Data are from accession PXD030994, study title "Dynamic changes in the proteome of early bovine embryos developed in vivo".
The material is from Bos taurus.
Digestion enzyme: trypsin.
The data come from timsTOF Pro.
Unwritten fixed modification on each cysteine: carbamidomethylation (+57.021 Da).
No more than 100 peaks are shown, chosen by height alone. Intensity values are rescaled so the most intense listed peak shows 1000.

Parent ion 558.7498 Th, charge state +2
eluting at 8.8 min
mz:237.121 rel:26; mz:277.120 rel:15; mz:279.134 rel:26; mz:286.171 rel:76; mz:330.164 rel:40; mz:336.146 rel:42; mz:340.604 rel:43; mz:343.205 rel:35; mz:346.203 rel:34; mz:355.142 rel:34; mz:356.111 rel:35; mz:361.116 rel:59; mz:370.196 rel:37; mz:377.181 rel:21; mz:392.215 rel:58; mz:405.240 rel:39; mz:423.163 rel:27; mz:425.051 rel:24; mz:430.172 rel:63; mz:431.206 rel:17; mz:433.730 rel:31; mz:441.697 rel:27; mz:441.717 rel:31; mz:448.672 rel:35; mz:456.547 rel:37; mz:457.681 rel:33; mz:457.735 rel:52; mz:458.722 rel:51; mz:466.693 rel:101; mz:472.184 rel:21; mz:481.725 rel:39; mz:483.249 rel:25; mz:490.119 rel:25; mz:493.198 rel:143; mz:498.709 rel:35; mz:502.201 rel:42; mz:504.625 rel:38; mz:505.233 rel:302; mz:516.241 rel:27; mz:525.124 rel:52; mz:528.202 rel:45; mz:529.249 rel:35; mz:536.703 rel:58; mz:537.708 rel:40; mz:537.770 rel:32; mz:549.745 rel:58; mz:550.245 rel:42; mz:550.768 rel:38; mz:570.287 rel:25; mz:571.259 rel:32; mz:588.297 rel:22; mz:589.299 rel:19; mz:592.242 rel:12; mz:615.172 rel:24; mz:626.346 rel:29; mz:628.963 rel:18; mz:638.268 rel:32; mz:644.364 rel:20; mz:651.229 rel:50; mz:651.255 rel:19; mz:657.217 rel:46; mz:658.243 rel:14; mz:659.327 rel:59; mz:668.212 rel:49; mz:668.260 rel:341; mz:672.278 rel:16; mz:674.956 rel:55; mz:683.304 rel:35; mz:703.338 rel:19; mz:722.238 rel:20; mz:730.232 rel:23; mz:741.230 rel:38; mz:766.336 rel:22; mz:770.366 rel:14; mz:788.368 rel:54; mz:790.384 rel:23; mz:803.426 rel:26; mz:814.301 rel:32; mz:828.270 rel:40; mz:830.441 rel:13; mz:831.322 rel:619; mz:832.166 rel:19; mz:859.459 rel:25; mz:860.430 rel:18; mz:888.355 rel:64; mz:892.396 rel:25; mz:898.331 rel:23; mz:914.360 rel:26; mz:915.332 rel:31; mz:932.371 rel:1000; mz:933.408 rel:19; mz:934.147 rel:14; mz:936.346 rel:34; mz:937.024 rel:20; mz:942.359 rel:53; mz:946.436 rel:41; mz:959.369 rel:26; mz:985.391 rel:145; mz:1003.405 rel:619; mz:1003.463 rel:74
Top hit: IATYM(+31.99)QSDR (0.90)
Modified residues: dioxidation on M5; Formula: C45H73N13O18S; Calculated monoisotopic mass: 1115.4917 Da; Mass error: -6.0 ppm; Backbone bonds with an ion: 6 of 8; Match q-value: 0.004; Protein: Glutathione S-transferase (GSTM3, Q2KIV8); Protein's organism: Bos taurus
Ions assigned: 286.171 b3, 377.181 y3, 457.681 y7-H2O++, 466.693 y7++, 493.198 y8-H2O++, 502.201 y8++, 505.233 y4, 549.745 precursor-H2O++, 550.245 precursor-H2O++ isotope, 651.229 y5-NH3, 668.260 y5, 814.301 y6-NH3, 831.322 y6, 914.360 y7-H2O, 915.332 y7-NH3, 932.371 y7, 985.391 y8-H2O, 1003.405 y8